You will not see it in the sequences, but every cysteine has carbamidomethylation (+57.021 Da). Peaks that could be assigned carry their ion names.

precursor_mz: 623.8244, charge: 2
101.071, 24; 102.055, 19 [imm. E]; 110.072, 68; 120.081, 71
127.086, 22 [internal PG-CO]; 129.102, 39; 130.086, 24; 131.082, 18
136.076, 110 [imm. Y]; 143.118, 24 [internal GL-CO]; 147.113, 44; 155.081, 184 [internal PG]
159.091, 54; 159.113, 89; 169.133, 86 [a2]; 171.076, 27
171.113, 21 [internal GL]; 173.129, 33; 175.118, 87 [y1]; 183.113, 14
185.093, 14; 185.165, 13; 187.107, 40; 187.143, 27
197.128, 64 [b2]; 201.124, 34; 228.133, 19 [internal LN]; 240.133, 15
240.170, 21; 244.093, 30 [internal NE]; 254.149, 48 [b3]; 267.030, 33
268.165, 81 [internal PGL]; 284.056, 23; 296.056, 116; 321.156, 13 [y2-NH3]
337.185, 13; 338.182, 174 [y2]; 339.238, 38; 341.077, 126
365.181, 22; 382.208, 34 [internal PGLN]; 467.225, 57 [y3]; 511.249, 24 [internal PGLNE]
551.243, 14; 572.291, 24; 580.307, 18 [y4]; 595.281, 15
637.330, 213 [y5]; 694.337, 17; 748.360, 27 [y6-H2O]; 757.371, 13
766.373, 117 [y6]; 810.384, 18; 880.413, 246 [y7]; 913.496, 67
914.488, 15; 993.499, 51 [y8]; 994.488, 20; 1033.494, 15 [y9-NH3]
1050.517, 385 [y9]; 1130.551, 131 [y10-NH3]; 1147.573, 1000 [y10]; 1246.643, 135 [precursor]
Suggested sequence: VPGLNEGIEYR
Confidence: very high, 99%
Elemental formula: C55H87N15O18; Calculated mass: 1245.6354 Da; Mass error: -0.9 ppm; Share of listed intensity explained: 73%; Bonds covered: 10 of 10; Species: Danio rerio; Precursor neutral mass: 1245.634 Da

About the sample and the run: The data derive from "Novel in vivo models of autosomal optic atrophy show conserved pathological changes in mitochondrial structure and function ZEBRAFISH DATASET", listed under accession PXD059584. Source organism: Danio rerio. Recorded for this sample: material: larval heads. Protein cleavage by trypsin. The instrument in this experiment was Q Exactive. Charge deconvolution was applied to those fragments whose charge was readable.